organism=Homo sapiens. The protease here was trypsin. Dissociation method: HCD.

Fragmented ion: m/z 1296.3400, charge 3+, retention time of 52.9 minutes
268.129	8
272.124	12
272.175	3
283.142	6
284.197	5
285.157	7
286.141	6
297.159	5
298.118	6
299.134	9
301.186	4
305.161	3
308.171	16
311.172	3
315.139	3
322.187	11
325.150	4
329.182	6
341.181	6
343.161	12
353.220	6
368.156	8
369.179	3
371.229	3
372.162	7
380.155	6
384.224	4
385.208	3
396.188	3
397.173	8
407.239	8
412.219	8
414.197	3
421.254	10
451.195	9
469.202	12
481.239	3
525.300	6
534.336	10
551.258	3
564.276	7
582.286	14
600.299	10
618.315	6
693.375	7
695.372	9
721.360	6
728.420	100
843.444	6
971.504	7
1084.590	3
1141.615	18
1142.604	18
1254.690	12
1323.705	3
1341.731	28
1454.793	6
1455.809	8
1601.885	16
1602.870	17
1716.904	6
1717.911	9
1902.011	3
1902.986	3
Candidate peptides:
* TSTASGLLLWQGVEVGEAGQGKDFISLGLQDGHLVFR at M+1 - 70%
* TSTASGLLLWQ[+0.9840]GVEVGEAGQGKDFISLGLQDGHLVFR - 10%
* TSTASGLLLWQGVEVGEAGQ[+0.9840]GKDFISLGLQDGHLVFR - 10%
Protein match: Basement membrane-specific heparan sulfate proteoglycan core protein (HSPG2, P98160); Location: 4236-4272
Matched peaks (first sequence): int. GVE-H2O (268.13), b3-H2O (272.12), int. GLL (284.20), int. QGV (285.16), int. GVE (286.14), y2-NH3 (305.16), int. GHL (308.17), y2 (322.19), int. ASGL (329.18), b4-H2O (343.16), int. SGLL (371.23), int. GVEV (385.21), int. GHLV (407.24), int. QGVE (414.20), y3 (421.25), y4 (534.34), b7-H2O (600.30), b7 (618.32), y6 (728.42), y7 (843.44), y8 (971.50), y9 (1084.59), y10 (1141.62), y11 (1254.69), y12-H2O (1323.71), y12 (1341.73), y13 (1454.79), y14 (1601.89), y15 (1716.90), y15+i (1717.91), y17 (1902.01)